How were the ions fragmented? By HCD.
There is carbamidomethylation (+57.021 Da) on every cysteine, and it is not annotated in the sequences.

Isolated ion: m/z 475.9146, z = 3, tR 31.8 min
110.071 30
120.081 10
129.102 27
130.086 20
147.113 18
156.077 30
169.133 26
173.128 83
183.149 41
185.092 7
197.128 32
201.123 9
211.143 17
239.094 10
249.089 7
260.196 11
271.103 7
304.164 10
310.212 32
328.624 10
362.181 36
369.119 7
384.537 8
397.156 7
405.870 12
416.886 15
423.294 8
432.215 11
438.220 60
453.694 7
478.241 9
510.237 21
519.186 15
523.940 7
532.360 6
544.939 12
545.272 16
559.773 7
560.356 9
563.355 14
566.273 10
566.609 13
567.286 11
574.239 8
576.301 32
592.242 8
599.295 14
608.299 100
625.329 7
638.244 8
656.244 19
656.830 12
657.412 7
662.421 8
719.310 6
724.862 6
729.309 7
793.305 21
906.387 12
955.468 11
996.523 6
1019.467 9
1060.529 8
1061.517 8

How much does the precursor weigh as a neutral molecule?
The neutral mass is 1424.722 Da, from (m/z − 1.00728) × 3.

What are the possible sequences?
LPPVLLHHTM(ox)DH [0.99]

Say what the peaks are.
mz,ion
156.077,y1 +H
271.103,y2 +D
519.186,y4 +TM(ox)
656.244,y5 +H
328.624,y5++
793.305,y6 +H
397.156,y6++
906.387,y7 +L
453.694,y7++
1019.467,y8 +L
510.237,y8++
559.773,y9++ +V
608.299,y10++ +P
405.870,y10+++
656.830,y11++ +P
438.220,y11+++
211.143,b2 +LP
592.242,y5-CH4SO
729.309,y6-CH4SO
955.468,y8-CH4SO
478.241,y8-CH4SO++
576.301,y10-CH4SO++
599.295,y10-H2O++
183.149,a2
310.212,PVL internal
423.294,PVLL internal
560.356,PVLLH internal
657.412,PPVLLH internal
110.071,immonium H